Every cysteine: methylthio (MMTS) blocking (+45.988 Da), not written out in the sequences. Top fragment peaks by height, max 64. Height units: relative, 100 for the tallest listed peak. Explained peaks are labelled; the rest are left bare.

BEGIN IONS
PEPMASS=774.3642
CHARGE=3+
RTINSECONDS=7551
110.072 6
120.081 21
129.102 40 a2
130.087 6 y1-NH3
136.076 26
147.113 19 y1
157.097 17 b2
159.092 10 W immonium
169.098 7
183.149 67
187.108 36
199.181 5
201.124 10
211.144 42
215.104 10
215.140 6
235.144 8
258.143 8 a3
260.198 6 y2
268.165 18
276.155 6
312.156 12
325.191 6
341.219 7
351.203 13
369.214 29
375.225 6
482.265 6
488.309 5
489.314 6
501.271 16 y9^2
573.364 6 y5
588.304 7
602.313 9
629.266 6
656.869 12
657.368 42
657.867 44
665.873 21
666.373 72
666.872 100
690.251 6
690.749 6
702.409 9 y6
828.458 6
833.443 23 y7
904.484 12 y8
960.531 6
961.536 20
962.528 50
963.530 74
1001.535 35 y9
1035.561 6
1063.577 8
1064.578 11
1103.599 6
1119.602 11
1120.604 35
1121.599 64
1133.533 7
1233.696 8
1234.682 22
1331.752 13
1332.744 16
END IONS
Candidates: {"GVEGSWVDICNNPAMEAEILK": "90%"}
Modified residues: only the fixed ones
Monoisotopic mass: 2320.0538 Da
Mass error: +7.3 ppm
Explained intensity: 16%
Bond coverage: 8 of 20
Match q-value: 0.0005
From protein: Long-chain-fatty-acid--CoA ligase 4 (Acsl4, O35547)
Location: 631-651
Observed mass: 2320.071 Da
Order taken from the database: G1-V2, E3-N12, A17-I19

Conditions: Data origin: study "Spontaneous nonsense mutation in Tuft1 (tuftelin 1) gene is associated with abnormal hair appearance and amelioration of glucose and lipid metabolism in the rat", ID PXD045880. Organism of origin: Rattus norvegicus. Sample conditions: strain: BXH6 recombinant inbred; material: liver; genotype: Tuft1 nonsense mutant. For digestion, trypsin was used. Fragmentation: HCD; instrument: Orbitrap Exploris 480.